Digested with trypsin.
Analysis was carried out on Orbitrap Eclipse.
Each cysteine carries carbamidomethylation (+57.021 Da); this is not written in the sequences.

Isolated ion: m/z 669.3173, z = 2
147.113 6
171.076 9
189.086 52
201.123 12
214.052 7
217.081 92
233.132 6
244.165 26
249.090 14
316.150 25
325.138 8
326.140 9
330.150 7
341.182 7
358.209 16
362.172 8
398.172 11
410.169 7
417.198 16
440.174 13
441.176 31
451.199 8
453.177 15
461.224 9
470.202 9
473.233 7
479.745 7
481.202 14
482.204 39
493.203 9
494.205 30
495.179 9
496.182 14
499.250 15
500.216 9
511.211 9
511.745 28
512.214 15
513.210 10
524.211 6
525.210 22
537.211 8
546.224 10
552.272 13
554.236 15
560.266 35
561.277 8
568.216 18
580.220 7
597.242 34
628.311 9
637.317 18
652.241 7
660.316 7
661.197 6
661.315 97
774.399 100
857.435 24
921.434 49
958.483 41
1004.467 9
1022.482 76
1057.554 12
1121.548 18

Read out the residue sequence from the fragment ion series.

A precursor at m/z 669.3173 with charge 2+ means a neutral mass of 1336.620 Da.

In the y series, reading runs from the C-terminus and begins at water plus a proton (19.018):
y1 147.113: +128.095 = K
y2 244.165: +97.052 = P
y3 358.209: +114.044 = N
y4 473.233: +115.024 = D
y5 560.266: +87.033 = S
y6 661.315: +101.049 = T
y7 774.399: +113.084 = L/I
y8 921.434: +147.035 = M(+15.99)
y9 1022.482: +101.048 = T
y10 1121.548: +99.066 = V
End of the y ladder to MH+: 216.08 = possibly D + T, or E + S (order not shown)

b ions, from the N-terminus, starting at a proton (1.007):
b2 217.081: +216.074 = possibly D + T, or E + S (order not shown)
b3 316.150: +99.069 = V
b4 417.198: +101.048 = T

So far the sequence reads [gap 216.074]VTM(ox)LTSDNPK, with masses in place of the unread parts. I and L are not distinguished.

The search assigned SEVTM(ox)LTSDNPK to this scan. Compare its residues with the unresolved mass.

216.074 Da is SE, whose residues add up to 216.075.
Its calculated mass is 1336.618 Da, and the precursor gives 1336.620.

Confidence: 0.99
Labelled peaks: 147.113 is y1 | 244.165 is y2 | 358.209 is y3 | 473.233 is y4 | 560.266 is y5 | 661.315 is y6 | 774.399 is y7 | 921.434 is y8 | 461.224 is y8²⁺ | 1022.482 is y9 | 511.745 is y9²⁺ | 1121.548 is y10 | 561.277 is y10²⁺ | 217.081 is b2 | 316.150 is b3 | 417.198 is b4 | 341.182 is y3-NH3 | 857.435 is y8-CH4SO | 958.483 is y9-CH4SO | 1004.467 is y9-H2O | 479.745 is y9-CH4SO²⁺ | 1057.554 is y10-CH4SO | 552.272 is y10-H2O²⁺ | 546.224 is b5-H2O | 189.086 is a2 | 637.317 is p-CH4SO²⁺ | 660.316 is p-H2O²⁺ | 201.123 is VT internal | 249.090 is TM(ox) internal | 362.172 is TM(ox)L internal